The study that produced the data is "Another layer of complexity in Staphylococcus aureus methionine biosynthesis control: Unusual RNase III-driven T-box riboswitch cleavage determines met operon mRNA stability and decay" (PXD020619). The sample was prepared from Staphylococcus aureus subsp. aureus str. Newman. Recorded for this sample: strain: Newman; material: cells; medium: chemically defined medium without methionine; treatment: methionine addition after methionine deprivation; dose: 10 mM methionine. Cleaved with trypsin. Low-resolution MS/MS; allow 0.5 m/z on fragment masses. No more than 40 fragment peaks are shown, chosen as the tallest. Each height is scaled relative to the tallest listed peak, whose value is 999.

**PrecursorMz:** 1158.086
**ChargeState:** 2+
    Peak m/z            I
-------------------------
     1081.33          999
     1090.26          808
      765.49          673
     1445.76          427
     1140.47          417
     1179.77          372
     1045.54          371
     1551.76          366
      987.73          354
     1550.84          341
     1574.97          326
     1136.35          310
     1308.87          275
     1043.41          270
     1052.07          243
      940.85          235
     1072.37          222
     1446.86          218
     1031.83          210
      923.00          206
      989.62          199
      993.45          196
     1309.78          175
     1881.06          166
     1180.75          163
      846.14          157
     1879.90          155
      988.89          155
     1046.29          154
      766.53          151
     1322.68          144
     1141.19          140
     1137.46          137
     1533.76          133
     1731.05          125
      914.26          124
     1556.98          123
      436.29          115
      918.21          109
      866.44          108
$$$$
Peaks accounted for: 436.29 y4; 765.49 y6; 993.45 y8; 1179.77 y10; 1308.87 y11; 1445.76 y12; 1574.97 y13; 1731.05 y15; 866.44 y15++; 923.00 y16++; 987.73 y17++; 1052.07 y18++; 1136.35 b10; 1322.68 b12; 1550.84 b14; 1879.90 b16; 1045.54 b18++; 1081.33 b19++; 1556.98 y13-H2O; 914.26 y16-H2O++; 989.62 b9-H2O; 1533.76 b14-NH3; 766.53 y6 M+1; 1137.46 b10 M+1; 1180.75 y10 M+1; 1309.78 y11 M+1; 1446.86 y12 M+1; 1551.76 b14 M+1; 1881.06 b16 M+1
Interpretation: LVEENGVEHEGELDR[Label:13C(6)15N(4)]YPLAK[Label:13C(6)15N(2)] (99%)
Elemental formula: C88[13C]12H157N21[15N]6O35; Theoretical neutral mass: 2314.1560 Da; Explained intensity: 73%; Cleavages seen: 13 of 19; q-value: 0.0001; Protein: DNA-directed RNA polymerase subunit beta (rpoB, A6QEJ4); Position in protein: 694-713; Species: Staphylococcus aureus; Order taken from the database: L1-V2, G6-V7, G11-E12, L13-D14, R15-Y16, P17-L18